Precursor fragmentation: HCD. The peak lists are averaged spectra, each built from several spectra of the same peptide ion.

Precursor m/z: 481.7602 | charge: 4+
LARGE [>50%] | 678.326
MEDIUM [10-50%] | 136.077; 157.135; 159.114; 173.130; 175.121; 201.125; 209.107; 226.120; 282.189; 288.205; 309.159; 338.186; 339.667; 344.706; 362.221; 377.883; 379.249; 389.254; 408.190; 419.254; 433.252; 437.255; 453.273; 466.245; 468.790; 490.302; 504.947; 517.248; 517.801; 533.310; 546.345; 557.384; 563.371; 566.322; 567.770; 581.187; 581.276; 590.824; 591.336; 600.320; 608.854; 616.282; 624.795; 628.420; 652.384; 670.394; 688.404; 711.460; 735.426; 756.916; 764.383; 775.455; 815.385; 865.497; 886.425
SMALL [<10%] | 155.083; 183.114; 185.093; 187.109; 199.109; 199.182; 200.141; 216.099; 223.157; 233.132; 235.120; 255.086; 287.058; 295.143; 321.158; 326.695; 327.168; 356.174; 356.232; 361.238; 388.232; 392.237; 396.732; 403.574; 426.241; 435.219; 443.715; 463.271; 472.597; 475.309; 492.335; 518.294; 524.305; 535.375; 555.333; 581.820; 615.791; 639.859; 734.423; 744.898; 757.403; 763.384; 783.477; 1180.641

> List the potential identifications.
KLHIAINTFAHPDGYAR
Estimated probability: 98%

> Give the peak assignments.
136.077 = imm(Y), 175.121 = y1, 282.189 = b5 2+, 339.667 = y6 2+, 356.174 = FAH internal, 361.238 = b3-H2O, 362.221 = b3-NH3, 379.249 = b3, 443.715 = y8 2+, 466.245 = y4, 475.309 = b4-NH3, 492.335 = b4, 517.248 = y9 2+, 535.375 = a5, 546.345 = b5-NH3, 555.333 = b10 2+, 563.371 = b5, 567.770 = y10 2+, 581.276 = y5, 615.791 = y11-H2O 2+, 616.282 = y11-NH3 2+, 624.795 = y11 2+, 678.326 = y6, 815.385 = y7, 886.425 = y8

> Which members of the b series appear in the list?
b3, b4, b5 and b10.

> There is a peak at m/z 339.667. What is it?
m/z 339.667 is identified as y6 2+, representing the last 6 residues (PDGYAR), charge 2+.

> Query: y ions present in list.
y1, y4, y5, y6, y7, y8, y9, y10 and y11.